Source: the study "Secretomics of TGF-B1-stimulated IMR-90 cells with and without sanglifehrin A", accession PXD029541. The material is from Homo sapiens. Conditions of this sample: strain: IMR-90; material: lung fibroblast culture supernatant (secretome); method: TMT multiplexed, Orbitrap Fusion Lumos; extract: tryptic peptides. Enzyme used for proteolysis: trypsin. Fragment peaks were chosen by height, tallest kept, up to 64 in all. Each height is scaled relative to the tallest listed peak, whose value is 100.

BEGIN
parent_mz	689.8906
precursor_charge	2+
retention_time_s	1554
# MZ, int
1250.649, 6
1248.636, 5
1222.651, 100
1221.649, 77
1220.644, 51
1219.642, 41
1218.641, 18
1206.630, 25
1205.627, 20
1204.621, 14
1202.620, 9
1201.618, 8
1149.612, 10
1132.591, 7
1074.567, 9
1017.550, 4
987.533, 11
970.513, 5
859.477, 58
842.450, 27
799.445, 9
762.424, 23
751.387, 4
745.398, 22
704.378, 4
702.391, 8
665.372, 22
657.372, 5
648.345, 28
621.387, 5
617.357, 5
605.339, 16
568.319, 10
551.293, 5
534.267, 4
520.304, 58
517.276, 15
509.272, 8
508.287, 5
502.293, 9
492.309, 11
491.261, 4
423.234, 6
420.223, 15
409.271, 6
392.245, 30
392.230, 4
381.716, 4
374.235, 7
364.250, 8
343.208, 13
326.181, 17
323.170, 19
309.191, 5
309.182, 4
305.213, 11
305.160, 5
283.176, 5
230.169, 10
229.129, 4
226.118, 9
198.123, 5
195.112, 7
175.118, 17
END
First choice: (+304.21)-SQPPPPQPAR (secure, 99%)
Mods: a TMTpro tag on the N-terminus
Chemical formula: C55[13C]7H100N16[15N]2O17
Precursor error: -1.7 ppm
Organism: Homo sapiens
Order not fixed by the main ion series: P6-Q7, P8-A9
Peak labels:
* 175.12 = y1
* 229.13 = y2-17
* 305.21 = tag ion
* 323.17 = internal-QPP
* 326.18 = y3-17
* 343.21 = y3
* 364.25 = a1
* 381.72 = y7^2+
* 392.25 = b1
* 420.22 = internal-QPPP
* 491.26 = internal-PPQPA
* 492.31 = a2
* 502.29 = b2-18
* 517.28 = internal-PPPPQ
* 520.30 = b2
* 551.29 = y5-17
* 568.32 = y5
* 617.36 = b3
* 648.35 = y6-17
* 665.37 = y6
* 745.40 = y7-17
* 762.42 = y7
* 842.45 = y8-17
* 859.48 = y8
* 970.51 = y9-17
* 987.53 = y9